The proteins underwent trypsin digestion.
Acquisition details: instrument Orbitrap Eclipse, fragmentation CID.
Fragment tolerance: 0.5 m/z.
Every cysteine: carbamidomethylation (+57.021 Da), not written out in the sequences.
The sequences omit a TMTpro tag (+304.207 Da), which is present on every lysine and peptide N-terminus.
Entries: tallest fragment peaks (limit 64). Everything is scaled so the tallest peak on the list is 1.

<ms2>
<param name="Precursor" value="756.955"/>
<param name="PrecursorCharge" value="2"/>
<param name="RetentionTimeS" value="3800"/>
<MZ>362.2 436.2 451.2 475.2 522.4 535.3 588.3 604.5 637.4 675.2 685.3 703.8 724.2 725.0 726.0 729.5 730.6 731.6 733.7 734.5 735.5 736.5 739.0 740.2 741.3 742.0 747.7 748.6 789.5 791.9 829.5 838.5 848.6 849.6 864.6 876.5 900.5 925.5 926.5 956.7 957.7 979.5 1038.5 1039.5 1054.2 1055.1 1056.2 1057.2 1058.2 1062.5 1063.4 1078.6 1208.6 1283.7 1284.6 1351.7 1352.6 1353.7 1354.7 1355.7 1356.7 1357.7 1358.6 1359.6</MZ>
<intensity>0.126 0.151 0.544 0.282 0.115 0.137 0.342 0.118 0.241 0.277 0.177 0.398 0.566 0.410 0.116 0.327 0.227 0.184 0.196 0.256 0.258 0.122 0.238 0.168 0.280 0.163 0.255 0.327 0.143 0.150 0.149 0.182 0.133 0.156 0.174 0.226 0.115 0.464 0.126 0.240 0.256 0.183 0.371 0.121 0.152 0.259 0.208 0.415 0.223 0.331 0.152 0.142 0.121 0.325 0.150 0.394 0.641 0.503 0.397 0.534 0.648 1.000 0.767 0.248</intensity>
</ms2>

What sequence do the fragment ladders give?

The 2+ precursor at m/z 756.955 corresponds to a neutral mass of 1511.895 Da.

Reading from the C-terminal end, the y series starts at water plus a proton (19.018):
y1 451.2: +432.2 = K(+304.21)
y2 637.4: +186.2 = W
y3 724.2: +86.8 = S
y4 838.5: +114.3 = N
y5 925.5: +87.0 = S
y6 1038.5: +113.0 = L/I
What is left from the last y ion to MH+: 474.4 = a gap consistent with A + V, or G + L/I, after taking off the terminal +304.21

b-ion series, N-terminus onward, starting at 1.007 (a proton):
b1 362.2: +361.2 = G with the terminal +304.21
b2 475.2: +113.0 = L/I
b3 588.3: +113.1 = L/I
b4 675.2: +86.9 = S
b5 789.5: +114.3 = N
b6 876.5: +87.0 = S
b7 1062.5: +186.0 = W
The whole peptide (MH+ - H2O) lies 432.4 above the last b ion, matching K(+304.21)

With a calculated mass of 1511.896 Da, GILSNSWK is the matched peptide. Caveat: nothing in these steps tells L from I.

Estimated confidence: very high
Assignments: 451.2 [y1], 637.4 [y2], 724.2 [y3], 838.5 [y4], 925.5 [y5], 1038.5 [y6], 362.2 [b1], 475.2 [b2], 588.3 [b3], 675.2 [b4], 789.5 [b5], 876.5 [b6], 1062.5 [b7], 747.7 [precursor-H2O++], 926.5 [y5 isotope], 1039.5 [y6 isotope], 1063.4 [b7 isotope]